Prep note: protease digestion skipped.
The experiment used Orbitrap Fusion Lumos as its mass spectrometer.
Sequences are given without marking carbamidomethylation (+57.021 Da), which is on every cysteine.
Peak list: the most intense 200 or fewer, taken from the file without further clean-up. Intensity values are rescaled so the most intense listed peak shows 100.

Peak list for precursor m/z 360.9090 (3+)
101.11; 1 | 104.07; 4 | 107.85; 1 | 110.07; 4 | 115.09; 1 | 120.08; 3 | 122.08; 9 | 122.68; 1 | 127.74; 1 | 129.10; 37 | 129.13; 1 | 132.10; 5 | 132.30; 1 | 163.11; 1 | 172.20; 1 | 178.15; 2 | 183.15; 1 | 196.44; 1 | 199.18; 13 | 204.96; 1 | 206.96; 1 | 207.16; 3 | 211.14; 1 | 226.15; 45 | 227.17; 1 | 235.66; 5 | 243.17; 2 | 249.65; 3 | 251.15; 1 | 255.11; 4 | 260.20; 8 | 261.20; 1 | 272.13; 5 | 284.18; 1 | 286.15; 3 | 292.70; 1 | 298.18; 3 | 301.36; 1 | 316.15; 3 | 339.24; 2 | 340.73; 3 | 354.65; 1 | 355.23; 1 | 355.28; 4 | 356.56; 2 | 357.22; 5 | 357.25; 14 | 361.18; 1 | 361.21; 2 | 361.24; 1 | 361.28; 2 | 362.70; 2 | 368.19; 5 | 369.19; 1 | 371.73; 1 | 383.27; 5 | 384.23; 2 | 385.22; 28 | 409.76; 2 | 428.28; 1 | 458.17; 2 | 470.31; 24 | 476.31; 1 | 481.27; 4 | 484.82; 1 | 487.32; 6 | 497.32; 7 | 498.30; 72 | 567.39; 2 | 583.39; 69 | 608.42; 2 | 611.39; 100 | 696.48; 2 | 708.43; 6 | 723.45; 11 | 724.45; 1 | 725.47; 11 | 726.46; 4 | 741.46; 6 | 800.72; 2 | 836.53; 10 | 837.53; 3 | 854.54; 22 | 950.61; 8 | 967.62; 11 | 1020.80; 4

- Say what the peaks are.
  y_1 +L (132.10), y_2 +K (260.20), y_3 +P (357.25), y_7 (854.54), y_8 +L (967.62), b_2 +LL (227.17), b_4 +DR (498.30), b_4^2 (249.65), b_5 +I (611.39), y_2-NH3 (243.17), y_3-H2O (339.24), y_7-H2O (836.53), y_8-NH3 (950.61), b_4-NH3 (481.27), a_2 (199.18), a_4 (470.31), a_5 (583.39), LP-CO internal (183.15), LP internal (211.14), PK internal (226.15), DR internal (272.13), RIL internal (383.27), LDR internal (385.22), immonium K (101.11), y_2 iso1 (261.20), y_7-H2O iso1 (837.53)

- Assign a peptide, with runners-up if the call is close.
  LLDRILPKL
Reliability: 0.98

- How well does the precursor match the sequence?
  -1.4 ppm, based on a calculated m/z of 360.9095.

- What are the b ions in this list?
  b2, b4 and b5.